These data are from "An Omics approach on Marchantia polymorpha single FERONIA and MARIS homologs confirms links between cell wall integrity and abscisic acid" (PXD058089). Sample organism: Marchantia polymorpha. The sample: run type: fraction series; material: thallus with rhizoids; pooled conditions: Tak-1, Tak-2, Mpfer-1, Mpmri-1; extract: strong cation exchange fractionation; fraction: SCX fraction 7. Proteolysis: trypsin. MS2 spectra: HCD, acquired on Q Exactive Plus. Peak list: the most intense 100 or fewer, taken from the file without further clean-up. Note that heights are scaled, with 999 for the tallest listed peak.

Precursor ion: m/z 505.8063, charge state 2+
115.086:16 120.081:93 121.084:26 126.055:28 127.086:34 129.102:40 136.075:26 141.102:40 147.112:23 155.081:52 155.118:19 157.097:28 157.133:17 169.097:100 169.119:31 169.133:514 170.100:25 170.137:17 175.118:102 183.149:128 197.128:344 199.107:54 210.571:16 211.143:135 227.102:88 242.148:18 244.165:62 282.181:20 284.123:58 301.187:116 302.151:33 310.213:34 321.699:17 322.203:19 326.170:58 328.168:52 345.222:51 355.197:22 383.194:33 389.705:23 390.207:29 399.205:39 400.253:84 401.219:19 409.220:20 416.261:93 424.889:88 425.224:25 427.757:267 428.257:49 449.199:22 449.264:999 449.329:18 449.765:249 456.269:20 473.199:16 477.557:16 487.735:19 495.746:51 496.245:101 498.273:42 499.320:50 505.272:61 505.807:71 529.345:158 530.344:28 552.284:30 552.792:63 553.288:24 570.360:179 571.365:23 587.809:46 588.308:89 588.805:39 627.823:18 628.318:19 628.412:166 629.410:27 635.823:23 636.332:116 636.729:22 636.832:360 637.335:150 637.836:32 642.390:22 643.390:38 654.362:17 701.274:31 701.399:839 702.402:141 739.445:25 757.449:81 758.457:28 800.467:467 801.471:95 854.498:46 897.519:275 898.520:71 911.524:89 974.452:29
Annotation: [(127.086, "int(GP-28)"), (129.102, "y1-18"), (147.112, "y1"), (155.081, "int(GP)"), (157.097, "int(VG)"), (169.133, "int(PV-28)"), (170.137, "int(PV-28) isotope"), (183.149, "a2"), (197.128, "int(PV)"), (211.143, "b2"), (244.165, "y2"), (301.187, "y3"), (302.151, "int(VMA)"), (310.213, "b3"), (328.168, "int(PVM)"), (399.205, "int(PVMA)"), (400.253, "y4"), (401.219, "int(VMAV)"), (449.264, "y9(2+)"), (449.765, "y9(2+) isotope"), (498.273, "int(PVMAV)"), (499.320, "y5"), (505.807, "p(2+)"), (570.360, "y6"), (571.365, "y6 isotope"), (701.399, "y7"), (702.402, "y7 isotope"), (800.467, "y8"), (801.471, "y8 isotope"), (897.519, "y9"), (898.520, "y9 isotope")]
Peptide call: IPVMAVVGPK
Match confidence: confident, 99%
Theoretical neutral mass: 1009.5994 Da; Intensity explained: 59%; Observed mass: 1009.598 Da; Residues the ladder does not order: none